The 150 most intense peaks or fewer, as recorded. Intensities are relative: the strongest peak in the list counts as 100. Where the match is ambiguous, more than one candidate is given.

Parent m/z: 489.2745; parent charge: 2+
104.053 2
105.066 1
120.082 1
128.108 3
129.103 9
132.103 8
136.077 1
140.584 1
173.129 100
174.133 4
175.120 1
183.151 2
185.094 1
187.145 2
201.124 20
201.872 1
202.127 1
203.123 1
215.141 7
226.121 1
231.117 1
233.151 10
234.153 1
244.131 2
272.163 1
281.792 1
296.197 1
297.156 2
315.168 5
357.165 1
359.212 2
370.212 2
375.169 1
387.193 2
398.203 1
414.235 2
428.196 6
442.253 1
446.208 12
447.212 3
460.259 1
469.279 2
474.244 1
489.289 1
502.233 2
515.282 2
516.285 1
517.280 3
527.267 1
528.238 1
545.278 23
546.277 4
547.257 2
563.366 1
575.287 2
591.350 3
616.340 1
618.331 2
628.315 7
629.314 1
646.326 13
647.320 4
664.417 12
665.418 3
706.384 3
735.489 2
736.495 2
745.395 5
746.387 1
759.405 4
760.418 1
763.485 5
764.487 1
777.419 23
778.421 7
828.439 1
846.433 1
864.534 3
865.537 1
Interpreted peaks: 173.129: a2 | 777.419: y7 | 201.124: b2 | 646.326: b6 | 446.208: internal ADKM | 233.151: y2 | 132.103: y1 | 628.315: b6-H2O | 778.421: y7 13C | 215.141: y2-H2O | 745.395: b7 | 315.168: internal ADK | 174.133: a2 13C | 759.405: y7-H2O | 706.384: y6 | 447.212: internal ADKM 13C | 591.350: y5 | 515.282: b5 | 359.212: internal KMV | 244.131: internal DK | 618.331: a6 | 104.053: immonium M | 387.193: b4 | 474.244: internal DKMV | 375.169: internal DKM | 272.163: b3 | 234.153: y2 13C | 828.439: b8-H2O | 516.285: b5 13C | 460.259: internal KMVT | 231.117: internal MV | 202.127: b2 13C | 629.314: b6-H2O 13C | 203.123: internal MV-CO
Putative peptide: SIADKMVTL
Chance of being right: 0.99
Formula: C42H76N10O14S
Theoretical neutral mass: 976.5263 Da
Precursor error: +8.3 ppm
Intensity explained: 69%
Cleavages seen: 7 of 8
Neutral mass: 976.534 Da
Termini: one end was not made by the enzyme
Order not shown by the fragments: S1-I2

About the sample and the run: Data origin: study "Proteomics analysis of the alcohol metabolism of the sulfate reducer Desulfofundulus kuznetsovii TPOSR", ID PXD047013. The sample was taken from Desulfofundulus sp. TPOSR. The proteins had been digested by trypsin. MS instrument: Orbitrap Exploris 480 | fragmentation: HCD.